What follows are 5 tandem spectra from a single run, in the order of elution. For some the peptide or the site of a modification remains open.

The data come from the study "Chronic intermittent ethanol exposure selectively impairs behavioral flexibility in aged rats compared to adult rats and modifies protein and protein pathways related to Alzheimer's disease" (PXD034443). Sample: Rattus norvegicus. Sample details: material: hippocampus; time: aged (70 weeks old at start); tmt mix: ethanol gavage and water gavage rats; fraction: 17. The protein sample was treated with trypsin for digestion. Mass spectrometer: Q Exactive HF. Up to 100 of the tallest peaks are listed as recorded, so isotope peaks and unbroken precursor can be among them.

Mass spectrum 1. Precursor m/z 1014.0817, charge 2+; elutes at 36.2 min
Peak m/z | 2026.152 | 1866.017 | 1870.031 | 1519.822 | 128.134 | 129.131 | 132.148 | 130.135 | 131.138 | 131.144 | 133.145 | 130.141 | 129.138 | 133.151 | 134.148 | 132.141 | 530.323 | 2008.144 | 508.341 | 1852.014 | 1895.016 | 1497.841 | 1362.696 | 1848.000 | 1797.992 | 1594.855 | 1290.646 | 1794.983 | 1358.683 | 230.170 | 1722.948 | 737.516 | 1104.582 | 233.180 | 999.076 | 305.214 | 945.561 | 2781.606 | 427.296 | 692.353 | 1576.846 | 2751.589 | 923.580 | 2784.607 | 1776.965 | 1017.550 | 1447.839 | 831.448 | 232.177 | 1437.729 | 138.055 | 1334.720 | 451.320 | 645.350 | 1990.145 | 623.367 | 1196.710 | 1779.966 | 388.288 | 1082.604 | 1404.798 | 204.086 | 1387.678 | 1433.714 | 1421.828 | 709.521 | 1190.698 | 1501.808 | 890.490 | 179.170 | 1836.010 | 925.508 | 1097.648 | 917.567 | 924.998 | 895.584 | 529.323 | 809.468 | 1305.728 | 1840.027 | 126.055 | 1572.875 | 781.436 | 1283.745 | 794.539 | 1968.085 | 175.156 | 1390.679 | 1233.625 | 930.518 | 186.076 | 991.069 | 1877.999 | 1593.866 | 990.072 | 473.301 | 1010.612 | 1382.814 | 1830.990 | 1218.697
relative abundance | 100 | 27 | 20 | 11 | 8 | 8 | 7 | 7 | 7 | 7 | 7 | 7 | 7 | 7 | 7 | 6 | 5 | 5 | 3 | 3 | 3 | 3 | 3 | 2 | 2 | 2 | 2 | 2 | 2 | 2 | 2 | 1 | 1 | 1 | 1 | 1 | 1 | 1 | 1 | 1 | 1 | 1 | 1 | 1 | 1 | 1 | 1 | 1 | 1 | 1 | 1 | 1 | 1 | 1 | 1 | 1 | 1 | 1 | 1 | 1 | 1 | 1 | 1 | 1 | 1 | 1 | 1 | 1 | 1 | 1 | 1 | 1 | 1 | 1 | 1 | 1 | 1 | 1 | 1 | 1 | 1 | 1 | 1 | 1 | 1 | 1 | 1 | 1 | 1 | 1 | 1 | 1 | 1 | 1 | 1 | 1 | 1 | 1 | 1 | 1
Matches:
1. (+304.21)-K(+304.21)GESSVSVDGK(+304.21) + a sodium ion in place of a proton (+21.982 Da) (site open), probability 0.40
Matched peaks: 451.32: y1 +K(+304.21) | 508.34: y2 +G | 645.35: y3 +D(+21.98) | 831.45: y5 +SV | 930.52: y6 +V | 1017.55: y7 +S | 1104.58: y8 +S | 1233.63: y9 +E | 1290.65: y10 +G | 737.52: b1 +(+304.21)-K(+304.21) | 794.54: b2 +G | 923.58: b3 +E | 1010.61: b4 +S | 1097.65: b5 +S | 1196.71: b6 +V | 1283.75: b7 +S | 1382.81: b8 +V | 1519.82: b9 +D(+21.98) | 1576.85: b10 +G | 1501.81: b9-H2O | 709.52: a1 | 895.58: a3 | 305.21: whole tag | 128.13: reporter ion | 129.13: reporter ion | 129.14: reporter ion | 130.14: reporter ion | 130.14: reporter ion | 131.14: reporter ion | 131.14: reporter ion | 132.14: reporter ion | 132.15: reporter ion | 133.15: reporter ion | 133.15: reporter ion | 134.15: reporter ion

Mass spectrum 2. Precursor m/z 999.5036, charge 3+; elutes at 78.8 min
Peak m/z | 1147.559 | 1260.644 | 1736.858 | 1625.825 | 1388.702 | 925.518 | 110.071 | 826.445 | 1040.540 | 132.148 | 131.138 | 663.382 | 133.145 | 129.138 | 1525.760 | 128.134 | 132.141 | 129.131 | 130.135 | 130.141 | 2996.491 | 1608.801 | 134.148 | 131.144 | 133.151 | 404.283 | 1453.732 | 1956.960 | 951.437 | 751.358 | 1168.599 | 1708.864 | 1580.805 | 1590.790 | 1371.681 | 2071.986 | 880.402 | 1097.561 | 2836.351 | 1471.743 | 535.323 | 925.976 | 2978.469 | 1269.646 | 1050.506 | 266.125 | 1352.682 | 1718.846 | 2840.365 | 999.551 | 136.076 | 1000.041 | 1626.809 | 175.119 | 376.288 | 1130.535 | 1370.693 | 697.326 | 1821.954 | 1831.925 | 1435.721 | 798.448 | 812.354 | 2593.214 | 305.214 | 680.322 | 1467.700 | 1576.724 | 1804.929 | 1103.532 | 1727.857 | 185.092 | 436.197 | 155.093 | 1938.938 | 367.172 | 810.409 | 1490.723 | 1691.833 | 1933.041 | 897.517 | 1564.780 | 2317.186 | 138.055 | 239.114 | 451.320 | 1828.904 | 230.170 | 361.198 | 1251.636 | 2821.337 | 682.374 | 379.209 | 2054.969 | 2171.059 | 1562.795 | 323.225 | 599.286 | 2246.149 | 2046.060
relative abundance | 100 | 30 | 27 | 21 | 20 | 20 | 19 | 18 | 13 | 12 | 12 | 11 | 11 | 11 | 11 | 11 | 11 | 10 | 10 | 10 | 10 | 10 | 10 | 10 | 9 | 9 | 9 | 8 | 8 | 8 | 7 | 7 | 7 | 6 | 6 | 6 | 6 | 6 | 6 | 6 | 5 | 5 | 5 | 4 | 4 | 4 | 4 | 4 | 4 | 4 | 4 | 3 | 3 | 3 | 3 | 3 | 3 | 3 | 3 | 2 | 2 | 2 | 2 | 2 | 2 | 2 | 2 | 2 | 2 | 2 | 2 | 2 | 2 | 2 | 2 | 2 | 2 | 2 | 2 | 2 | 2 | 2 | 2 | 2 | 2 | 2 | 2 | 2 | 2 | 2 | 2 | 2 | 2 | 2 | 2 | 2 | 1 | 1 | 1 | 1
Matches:
1. (+304.21)-VMQYVN(+0.98)GATTTHQLPVAEAMLTC(+57.02)R, probability 0.99
PTMs: a TMTpro tag on the N-terminus, deamidation on N6 and carbamidomethylation on C23
Molecular formula: C122[13C]7H211N33[15N]2O40S3
Monoisotopic mass: 2995.4890 Da
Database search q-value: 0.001
Source protein: Phosphofurin acidic cluster sorting protein 1 (Pacs1, O88588)
Protein's organism: Rattus norvegicus
Order taken from the database: M20-L21, T22-C23
Matched peaks: 175.12: y1 +R | 436.20: y3 +TC(+57.02) | 680.32: y5 +ML | 751.36: y6 +A | 880.40: y7 +E | 951.44: y8 +A | 1050.51: y9 +V | 1147.56: y10 +P | 1260.64: y11 +L | 1388.70: y12 +Q | 1525.76: y13 +H | 1626.81: y14 +T | 1727.86: y15 +T | 1828.90: y16 +T | 1956.96: y18 +GA | 2071.99: y19 +N(+0.98) | 2171.06: y20 +V | 2593.21: y23 +MQY | 404.28: b1 +(+304.21)-V | 535.32: b2 +M | 663.38: b3 +Q | 826.45: b4 +Y | 925.52: b5 +V | 1040.54: b6 +N(+0.98) | 1097.56: b7 +G | 1168.60: b8 +A | 1269.65: b9 +T | 1370.69: b10 +T | 1471.74: b11 +T | 1608.80: b12 +H | 1736.86: b13 +Q | 2046.06: b16 +LPV | 2246.15: b18 +AE | 2317.19: b19 +A | 1130.54: y10-NH3 | 1371.68: y12-NH3 | 1938.94: y18-H2O | 2054.97: y19-NH3 | 1251.64: b9-H2O | 1352.68: b10-H2O | 1453.73: b11-H2O | 1590.79: b12-H2O | 1718.85: b13-H2O | 1831.93: b14-H2O | 376.29: a1 | 798.45: a4 | 897.52: a5 | 1580.81: a12 | 1708.86: a13 | 2996.49: prec | 239.11: int. TH | 266.13: int. HQ | 367.17: int. THQ | 379.21: int. HQL | 599.29: int. PVAEAM | 110.07: Imm-H | 136.08: Imm-Y | 305.21: whole tag | 128.13: reporter ion | 129.13: reporter ion | 129.14: reporter ion | 130.14: reporter ion | 130.14: reporter ion | 131.14: reporter ion | 131.14: reporter ion | 132.14: reporter ion | 132.15: reporter ion | 133.15: reporter ion | 133.15: reporter ion | 134.15: reporter ion

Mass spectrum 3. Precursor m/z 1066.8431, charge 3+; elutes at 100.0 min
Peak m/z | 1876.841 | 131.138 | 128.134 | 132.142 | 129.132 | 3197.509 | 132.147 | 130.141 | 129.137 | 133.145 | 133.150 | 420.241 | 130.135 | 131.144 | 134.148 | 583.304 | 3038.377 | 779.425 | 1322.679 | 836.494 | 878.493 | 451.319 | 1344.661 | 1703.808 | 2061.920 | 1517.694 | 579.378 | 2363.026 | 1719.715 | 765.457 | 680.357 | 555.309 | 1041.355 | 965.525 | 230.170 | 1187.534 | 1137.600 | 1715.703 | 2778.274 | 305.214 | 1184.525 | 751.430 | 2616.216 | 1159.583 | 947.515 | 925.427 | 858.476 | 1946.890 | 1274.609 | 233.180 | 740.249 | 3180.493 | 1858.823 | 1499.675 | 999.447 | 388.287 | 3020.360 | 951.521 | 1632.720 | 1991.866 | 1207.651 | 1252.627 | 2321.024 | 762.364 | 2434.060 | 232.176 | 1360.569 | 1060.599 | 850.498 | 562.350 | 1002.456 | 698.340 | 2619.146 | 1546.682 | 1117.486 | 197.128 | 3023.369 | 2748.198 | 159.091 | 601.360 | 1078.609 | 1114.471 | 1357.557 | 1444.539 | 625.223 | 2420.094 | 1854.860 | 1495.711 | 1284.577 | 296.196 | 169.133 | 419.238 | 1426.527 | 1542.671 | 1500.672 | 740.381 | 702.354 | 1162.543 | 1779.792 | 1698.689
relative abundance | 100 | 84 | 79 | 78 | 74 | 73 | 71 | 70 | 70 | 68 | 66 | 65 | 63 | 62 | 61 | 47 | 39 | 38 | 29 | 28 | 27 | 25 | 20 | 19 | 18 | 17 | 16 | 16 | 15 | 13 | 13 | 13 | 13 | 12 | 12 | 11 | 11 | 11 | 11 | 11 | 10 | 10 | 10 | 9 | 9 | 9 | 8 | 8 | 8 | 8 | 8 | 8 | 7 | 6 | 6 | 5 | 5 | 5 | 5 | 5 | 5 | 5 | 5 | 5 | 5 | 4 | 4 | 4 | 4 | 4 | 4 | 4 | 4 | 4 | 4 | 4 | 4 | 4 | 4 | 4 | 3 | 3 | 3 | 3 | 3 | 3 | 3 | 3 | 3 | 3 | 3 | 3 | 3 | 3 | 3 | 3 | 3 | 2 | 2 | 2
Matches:
1. (+304.21)-DYPVVSIEDPFDQDDWDAWQK(+304.21) with a sodium ion in place of a proton (+21.982 Da) (unlocalised), probability 0.90
Matched peaks: 451.32: y1 +K(+304.21) | 579.38: y2 +Q | 765.46: y3 +W | 836.49: y4 +A | 951.52: y5 +D | 1137.60: y6 +W | 1252.63: y7 +D | 1495.71: y9 +QD | 1632.72: y10 +D(+21.98) | 1779.79: y11 +F | 1876.84: y12 +P | 1991.87: y13 +D | 2321.02: y16 +SIE | 2420.09: y17 +V | 2616.22: y19 +PV | 420.24: b1 +(+304.21)-D | 583.30: b2 +Y | 680.36: b3 +P | 779.43: b4 +V | 878.49: b5 +V | 965.53: b6 +S | 1078.61: b7 +I | 1207.65: b8 +E | 1322.68: b9 +D | 1703.81: b12 +PFD(+21.98) | 1946.89: b14 +QD | 2061.92: b15 +D | 2363.03: b17 +WD | 2434.06: b18 +A | 2748.20: b20 +WQ | 562.35: y2-NH3 | 1858.82: y12-H2O | 947.52: b6-H2O | 1060.60: b7-H2O | 555.31: a2 | 751.43: a4 | 850.50: a5 | 169.13: int. PV-CO | 197.13: int. PV | 296.20: int. PVV | 625.22: int. PFD(+21.98)QD | 740.25: int. PFD(+21.98)QDD | 159.09: Imm-W | 305.21: whole tag | 128.13: reporter ion | 129.13: reporter ion | 129.14: reporter ion | 130.14: reporter ion | 130.14: reporter ion | 131.14: reporter ion | 131.14: reporter ion | 132.14: reporter ion | 132.15: reporter ion | 133.15: reporter ion | 133.15: reporter ion | 134.15: reporter ion

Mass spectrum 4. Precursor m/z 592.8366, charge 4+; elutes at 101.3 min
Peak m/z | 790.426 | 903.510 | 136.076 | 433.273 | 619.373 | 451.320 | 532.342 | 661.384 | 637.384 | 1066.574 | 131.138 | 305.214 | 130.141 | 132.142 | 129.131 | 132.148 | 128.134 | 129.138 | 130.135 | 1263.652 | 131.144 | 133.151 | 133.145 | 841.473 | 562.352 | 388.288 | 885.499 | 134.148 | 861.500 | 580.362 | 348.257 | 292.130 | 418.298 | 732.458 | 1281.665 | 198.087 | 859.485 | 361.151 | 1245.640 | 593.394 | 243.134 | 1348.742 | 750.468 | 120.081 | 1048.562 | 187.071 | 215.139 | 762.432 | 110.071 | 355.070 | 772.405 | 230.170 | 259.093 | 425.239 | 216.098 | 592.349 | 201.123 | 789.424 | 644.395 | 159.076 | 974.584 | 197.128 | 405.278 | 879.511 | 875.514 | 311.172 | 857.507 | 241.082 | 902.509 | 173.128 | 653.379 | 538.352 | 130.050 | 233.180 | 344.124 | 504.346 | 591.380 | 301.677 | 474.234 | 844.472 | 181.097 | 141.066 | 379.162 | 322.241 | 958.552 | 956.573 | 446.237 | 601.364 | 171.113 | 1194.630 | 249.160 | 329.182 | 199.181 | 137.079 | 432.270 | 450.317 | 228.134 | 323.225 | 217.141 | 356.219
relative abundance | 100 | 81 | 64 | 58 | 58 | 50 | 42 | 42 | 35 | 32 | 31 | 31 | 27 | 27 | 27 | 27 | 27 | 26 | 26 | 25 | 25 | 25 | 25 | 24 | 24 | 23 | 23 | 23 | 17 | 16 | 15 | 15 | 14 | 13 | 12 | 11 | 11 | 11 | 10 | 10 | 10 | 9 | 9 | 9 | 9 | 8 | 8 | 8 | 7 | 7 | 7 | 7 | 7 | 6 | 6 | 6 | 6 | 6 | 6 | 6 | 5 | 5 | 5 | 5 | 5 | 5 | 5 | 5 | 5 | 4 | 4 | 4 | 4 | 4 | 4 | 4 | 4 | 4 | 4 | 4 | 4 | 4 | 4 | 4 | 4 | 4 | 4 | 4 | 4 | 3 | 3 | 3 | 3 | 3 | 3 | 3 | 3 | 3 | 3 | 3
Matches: unidentified

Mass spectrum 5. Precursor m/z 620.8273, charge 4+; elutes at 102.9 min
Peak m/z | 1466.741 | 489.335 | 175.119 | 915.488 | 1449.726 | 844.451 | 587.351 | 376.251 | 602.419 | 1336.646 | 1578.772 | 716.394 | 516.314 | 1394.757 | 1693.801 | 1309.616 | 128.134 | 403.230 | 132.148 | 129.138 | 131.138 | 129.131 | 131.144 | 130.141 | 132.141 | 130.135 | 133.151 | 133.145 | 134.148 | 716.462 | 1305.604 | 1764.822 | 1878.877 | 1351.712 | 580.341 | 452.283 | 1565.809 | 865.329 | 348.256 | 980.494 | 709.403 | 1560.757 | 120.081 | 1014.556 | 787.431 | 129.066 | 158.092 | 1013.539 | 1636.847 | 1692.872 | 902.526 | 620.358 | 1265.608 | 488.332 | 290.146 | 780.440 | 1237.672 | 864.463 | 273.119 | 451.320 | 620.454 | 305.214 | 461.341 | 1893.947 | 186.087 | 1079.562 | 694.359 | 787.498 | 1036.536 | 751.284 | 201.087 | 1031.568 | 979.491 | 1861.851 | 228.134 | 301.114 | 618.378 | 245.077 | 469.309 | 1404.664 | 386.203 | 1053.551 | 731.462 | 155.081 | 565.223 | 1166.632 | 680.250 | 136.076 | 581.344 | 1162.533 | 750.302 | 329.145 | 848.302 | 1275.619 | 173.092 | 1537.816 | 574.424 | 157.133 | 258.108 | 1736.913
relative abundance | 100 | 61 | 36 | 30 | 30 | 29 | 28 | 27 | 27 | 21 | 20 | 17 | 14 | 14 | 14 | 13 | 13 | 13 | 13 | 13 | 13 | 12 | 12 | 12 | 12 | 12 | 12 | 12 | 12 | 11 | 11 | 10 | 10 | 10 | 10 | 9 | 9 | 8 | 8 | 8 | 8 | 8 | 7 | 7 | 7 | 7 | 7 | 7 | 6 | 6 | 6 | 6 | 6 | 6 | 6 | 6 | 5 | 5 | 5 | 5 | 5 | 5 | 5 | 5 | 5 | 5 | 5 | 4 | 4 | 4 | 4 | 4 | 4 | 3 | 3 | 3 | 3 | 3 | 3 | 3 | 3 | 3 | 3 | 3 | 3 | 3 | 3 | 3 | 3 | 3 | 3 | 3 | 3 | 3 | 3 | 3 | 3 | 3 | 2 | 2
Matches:
1. (+304.21)-ALINADELANDVAGAEALLDR with a sodium ion in place of a proton (+21.982 Da) (unlocalised), probability 0.90
Matched peaks: 175.12: y1 +R | 290.15: y2 +D | 403.23: y3 +L | 516.31: y4 +L | 587.35: y5 +A | 716.39: y6 +E | 787.43: y7 +A | 844.45: y8 +G | 915.49: y9 +A | 1014.56: y10 +V | 1265.61: y12 +ND(+21.98) | 1336.65: y13 +A | 1449.73: y14 +L | 1578.77: y15 +E | 1693.80: y16 +D | 1764.82: y17 +A | 1878.88: y18 +N | 376.25: b1 +(+304.21)-A | 489.34: b2 +L | 602.42: b3 +I | 716.46: b4 +N | 787.50: b5 +A | 902.53: b6 +D | 1031.57: b7 +E | 1466.74: b11 | 1565.81: b12 +V | 1636.85: b13 +A | 1893.95: b16 +GAE | 158.09: y1-NH3 | 273.12: y2-NH3 | 386.20: y3-NH3 | 1560.76: y15-H2O | 1861.85: y18-NH3 | 348.26: a1 | 461.34: a2 | 574.42: a3 | 1537.82: a12 | 129.07: int. AG | 173.09: int. AE-CO | 186.09: int. NA | 201.09: int. AE | 228.13: int. IN | 245.08: int. DE | 258.11: int. GAE | 301.11: int. NAD | 329.15: int. AGAE | 305.21: whole tag | 128.13: reporter ion | 129.13: reporter ion | 129.14: reporter ion | 130.14: reporter ion | 130.14: reporter ion | 131.14: reporter ion | 131.14: reporter ion | 132.14: reporter ion | 132.15: reporter ion | 133.15: reporter ion | 133.15: reporter ion | 134.15: reporter ion